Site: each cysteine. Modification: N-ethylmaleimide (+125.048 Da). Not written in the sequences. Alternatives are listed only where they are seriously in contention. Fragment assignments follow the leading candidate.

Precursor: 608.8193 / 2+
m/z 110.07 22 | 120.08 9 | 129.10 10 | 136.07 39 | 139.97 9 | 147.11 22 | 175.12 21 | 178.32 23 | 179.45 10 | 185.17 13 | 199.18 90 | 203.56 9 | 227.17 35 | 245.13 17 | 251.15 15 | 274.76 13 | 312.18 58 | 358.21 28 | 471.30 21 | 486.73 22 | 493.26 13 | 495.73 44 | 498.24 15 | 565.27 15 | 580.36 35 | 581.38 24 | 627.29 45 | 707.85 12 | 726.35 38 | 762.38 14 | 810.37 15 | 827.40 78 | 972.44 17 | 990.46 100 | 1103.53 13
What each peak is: y1+ 175.12, y2+ 312.18, y4+ 498.24, y5+ 627.29, y6+ 726.35, y7+ 827.40, y8+ 990.46, y8++ 495.73, b2+ 227.17, y7-NH3+ 810.37, y8-H2O+ 972.44, y8-H2O++ 486.73, a2+ 199.18, Imm-H 110.07, Imm-Y 136.07
Candidates:
1) LLYTVEADHR (confident, 99%)
Modifications: none; Molecular formula: C54H85N15O17; Theoretical neutral mass: 1215.6248 Da; Mass error: -0.6 ppm; Bond coverage: 7 of 9; Neutral mass: 1215.624 Da; Order not shown by the fragments: A7-D8

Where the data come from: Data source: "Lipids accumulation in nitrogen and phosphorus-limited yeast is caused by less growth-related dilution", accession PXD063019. Organisms in this study: Yarrowia lipolytica and Rhodotorula toruloides. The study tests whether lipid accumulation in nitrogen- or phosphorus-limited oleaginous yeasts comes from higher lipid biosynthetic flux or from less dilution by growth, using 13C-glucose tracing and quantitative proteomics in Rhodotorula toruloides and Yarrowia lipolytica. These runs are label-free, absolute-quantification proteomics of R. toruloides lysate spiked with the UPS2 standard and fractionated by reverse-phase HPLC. Sample conditions: strain: IFO0880; material: cells; method: label-free data-dependent acquisition, Orbitrap Fusion Lumos. enzyme=trypsin. The technique used to fragment the peptides was HCD.